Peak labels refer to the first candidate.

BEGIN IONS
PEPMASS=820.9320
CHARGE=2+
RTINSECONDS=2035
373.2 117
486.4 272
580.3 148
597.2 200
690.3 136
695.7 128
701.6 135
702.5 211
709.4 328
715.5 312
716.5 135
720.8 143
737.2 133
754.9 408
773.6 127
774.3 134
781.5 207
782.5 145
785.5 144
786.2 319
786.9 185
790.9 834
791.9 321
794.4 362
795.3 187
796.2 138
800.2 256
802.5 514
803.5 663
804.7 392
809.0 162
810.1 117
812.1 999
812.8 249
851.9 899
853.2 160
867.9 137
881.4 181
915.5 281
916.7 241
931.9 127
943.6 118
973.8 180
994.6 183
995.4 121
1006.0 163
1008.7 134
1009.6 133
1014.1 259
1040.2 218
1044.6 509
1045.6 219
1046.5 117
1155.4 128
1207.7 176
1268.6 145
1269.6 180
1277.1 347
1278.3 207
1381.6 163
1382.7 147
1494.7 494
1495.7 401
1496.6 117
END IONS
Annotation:
  373.2 y3 +LIK
  486.4 y4 +I
  715.5 y6 +TQ
  802.5 y7 +S
  915.5 y8 +L
  1044.6 y9 +E
  1207.7 y10 +Y
  597.2 b5
  1155.4 b10
  1268.6 b11 +I
  1381.6 b12 +L
  1494.7 b13 +I
  785.5 y7-NH3
  580.3 b5-NH3
  812.1 precursor-H2O++
  716.5 y6 13C
  1045.6 y9 13C
  1382.7 b12 13C
  1495.7 b13 13C
Shortlist:
* GFDNYELSTQILIK (0.99)
Modified residues: none
Chemical formula: C75H117N17O24
Protein match: Glutathione biosynthesis bifunctional protein GshAB (gshAB, A0ABT5UR98)
Observed mass: 1639.849 Da
Order not shown by the fragments: G1-N4, T9-Q10

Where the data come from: The sample was taken from Eubacterium limosum. Experimental condition: strain: ATCC 8486; genome: CP019962.1; material: cells; treatment: gamma-butyrobetaine as growth substrate; dose: 50 mM; medium: defined anaerobic low salt medium. The peptides come from proteins digested with trypsin. The instrument used was Orbitrap Fusion. Fragment m/z values are accurate only to about 0.5.